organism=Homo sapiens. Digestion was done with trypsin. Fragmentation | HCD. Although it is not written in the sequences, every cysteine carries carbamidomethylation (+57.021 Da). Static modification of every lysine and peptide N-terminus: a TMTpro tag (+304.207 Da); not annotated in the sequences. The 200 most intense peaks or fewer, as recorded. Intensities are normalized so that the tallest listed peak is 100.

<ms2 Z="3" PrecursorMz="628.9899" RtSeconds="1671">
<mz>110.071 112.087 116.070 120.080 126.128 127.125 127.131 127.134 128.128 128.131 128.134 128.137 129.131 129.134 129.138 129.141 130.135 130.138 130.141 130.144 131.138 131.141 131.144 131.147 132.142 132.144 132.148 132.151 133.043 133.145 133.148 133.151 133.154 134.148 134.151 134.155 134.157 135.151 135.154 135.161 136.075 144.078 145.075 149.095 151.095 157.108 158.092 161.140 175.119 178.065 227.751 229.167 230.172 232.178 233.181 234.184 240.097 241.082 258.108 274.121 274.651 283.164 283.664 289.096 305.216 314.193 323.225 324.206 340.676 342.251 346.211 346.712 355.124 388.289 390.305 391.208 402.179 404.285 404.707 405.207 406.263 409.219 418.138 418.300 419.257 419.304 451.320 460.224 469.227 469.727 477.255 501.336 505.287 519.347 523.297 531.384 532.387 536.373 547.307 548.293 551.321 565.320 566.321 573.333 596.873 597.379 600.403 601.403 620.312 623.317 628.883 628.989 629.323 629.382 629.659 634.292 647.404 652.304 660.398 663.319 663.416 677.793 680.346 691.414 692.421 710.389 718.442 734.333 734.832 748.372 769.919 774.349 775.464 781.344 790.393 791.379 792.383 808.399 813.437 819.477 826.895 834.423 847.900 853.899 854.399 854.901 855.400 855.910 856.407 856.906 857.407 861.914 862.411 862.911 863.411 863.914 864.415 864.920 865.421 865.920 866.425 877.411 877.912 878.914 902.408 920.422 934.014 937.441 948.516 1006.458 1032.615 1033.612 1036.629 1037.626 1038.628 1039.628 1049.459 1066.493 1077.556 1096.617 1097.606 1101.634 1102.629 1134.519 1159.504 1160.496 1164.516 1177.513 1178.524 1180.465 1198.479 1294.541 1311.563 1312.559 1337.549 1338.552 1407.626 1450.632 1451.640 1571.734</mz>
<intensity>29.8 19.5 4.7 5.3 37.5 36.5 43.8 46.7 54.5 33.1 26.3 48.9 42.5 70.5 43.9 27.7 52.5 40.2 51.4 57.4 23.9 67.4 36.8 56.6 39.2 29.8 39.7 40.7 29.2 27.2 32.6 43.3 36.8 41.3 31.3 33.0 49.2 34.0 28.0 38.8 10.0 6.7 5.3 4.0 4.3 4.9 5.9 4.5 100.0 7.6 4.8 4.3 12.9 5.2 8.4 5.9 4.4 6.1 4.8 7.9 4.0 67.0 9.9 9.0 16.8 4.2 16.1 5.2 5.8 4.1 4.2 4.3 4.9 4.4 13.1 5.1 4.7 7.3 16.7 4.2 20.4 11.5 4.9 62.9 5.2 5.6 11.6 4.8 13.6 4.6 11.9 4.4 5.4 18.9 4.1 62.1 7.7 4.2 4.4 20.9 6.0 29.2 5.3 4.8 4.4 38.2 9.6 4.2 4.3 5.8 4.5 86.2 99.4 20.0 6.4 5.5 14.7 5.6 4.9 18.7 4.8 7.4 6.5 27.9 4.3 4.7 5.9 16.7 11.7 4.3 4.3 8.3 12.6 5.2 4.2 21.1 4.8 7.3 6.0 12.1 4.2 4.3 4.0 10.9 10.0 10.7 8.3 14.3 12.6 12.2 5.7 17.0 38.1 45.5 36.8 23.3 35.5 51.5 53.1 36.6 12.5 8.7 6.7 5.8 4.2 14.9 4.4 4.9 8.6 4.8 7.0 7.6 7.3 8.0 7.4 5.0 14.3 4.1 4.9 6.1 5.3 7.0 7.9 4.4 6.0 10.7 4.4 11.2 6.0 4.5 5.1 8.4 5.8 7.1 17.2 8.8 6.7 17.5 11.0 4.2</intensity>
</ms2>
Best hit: ILCQEEQDAYRR
Certainty: very strong, 99%
Mods: only the fixed ones
Theoretical neutral mass: 1883.9484 Da
Precursor error: -0.3 ppm
Bonds covered: 9 of 11
Source protein: Lys-63-specific deubiquitinase BRCC36 (BRCC3, P46736)
Protein positions: 238-249
Residues the ladder does not order: A9-R11
Ions assigned:
| m/z | ion |
|---|---|
| 112.087 | imm(R-NH3) |
| 126.128 | reporter ion |
| 127.125 | reporter ion |
| 127.131 | reporter ion |
| 127.134 | reporter ion |
| 128.128 | reporter ion |
| 128.131 | reporter ion |
| 128.134 | reporter ion |
| 128.137 | reporter ion |
| 129.131 | reporter ion |
| 129.134 | reporter ion |
| 129.138 | reporter ion |
| 129.141 | reporter ion |
| 130.135 | reporter ion |
| 130.138 | reporter ion |
| 130.141 | reporter ion |
| 130.144 | reporter ion |
| 131.138 | reporter ion |
| 131.141 | reporter ion |
| 131.144 | reporter ion |
| 131.147 | reporter ion |
| 132.142 | reporter ion |
| 132.144 | reporter ion |
| 132.148 | reporter ion |
| 132.151 | reporter ion |
| 133.043 | imm(C(cam)) |
| 133.145 | reporter ion |
| 133.148 | reporter ion |
| 133.151 | reporter ion |
| 133.154 | reporter ion |
| 134.148 | reporter ion |
| 134.151 | reporter ion |
| 134.155 | reporter ion |
| 134.157 | reporter ion |
| 135.151 | reporter ion |
| 135.154 | reporter ion |
| 135.161 | reporter ion |
| 136.075 | imm(Y) |
| 157.108 | y_1-H2O |
| 158.092 | y_1-NH3 |
| 175.119 | y_1 |
| 240.097 | internal QE-H2O |
| 258.108 | internal QE |
| 274.121 | internal LC |
| 274.651 | y_4-NH3^2+ |
| 283.164 | y_4^2+ |
| 283.664 | y_4^2+ isotope |
| 289.096 | internal CQ |
| 305.216 | cleaved tag |
| 314.193 | y_2-NH3 |
| 340.676 | y_5^2+ |
| 390.305 | a_1 |
| 391.208 | internal AYR |
| 402.179 | internal LCQ |
| 404.707 | y_6^2+ |
| 405.207 | y_6^2+ isotope |
| 418.138 | internal CQE |
| 418.300 | b_1 |
| 419.304 | b_1 isotope |
| 460.224 | y_7-H2O^2+ |
| 469.227 | y_7^2+ |
| 469.727 | y_7^2+ isotope |
| 477.255 | y_3-NH3 |
| 531.384 | b_2 |
| 532.387 | b_2 isotope |
| 547.307 | y_4-H2O |
| 548.293 | y_4-NH3 |
| 565.320 | y_4 |
| 566.321 | y_4 isotope |
| 623.317 | p-NH3^3+ |
| 628.989 | p^3+ |
| 629.323 | p^3+ isotope |
| 629.659 | p^3+ 2nd isotope |
| 663.319 | y_5-NH3 |
| 663.416 | a_3 |
| 677.793 | y_10^2+ |
| 680.346 | y_5 |
| 691.414 | b_3 |
| 692.421 | b_3 isotope |
| 734.333 | y_11^2+ |
| 734.832 | y_11^2+ isotope |
| 790.393 | y_6-H2O |
| 791.379 | y_6-NH3 |
| 792.383 | y_6-NH3 isotope |
| 808.399 | y_6 |
| 819.477 | b_4 |
| 855.910 | b_11^2+ |
| 856.407 | b_11^2+ isotope |
| 856.906 | b_11^2+ 2nd isotope |
| 857.407 | b_11^2+ 3rd isotope |
| 920.422 | y_7-NH3 |
| 937.441 | y_7 |
| 948.516 | b_5 |
| 1049.459 | y_8-NH3 |
| 1066.493 | y_8 |
| 1077.556 | b_6 |
| 1177.513 | y_9-NH3 |
| 1178.524 | y_9-NH3 isotope |
| 1337.549 | y_10-NH3 |
| 1338.552 | y_10-NH3 isotope |
| 1450.632 | y_11-NH3 |
| 1451.640 | y_11-NH3 isotope |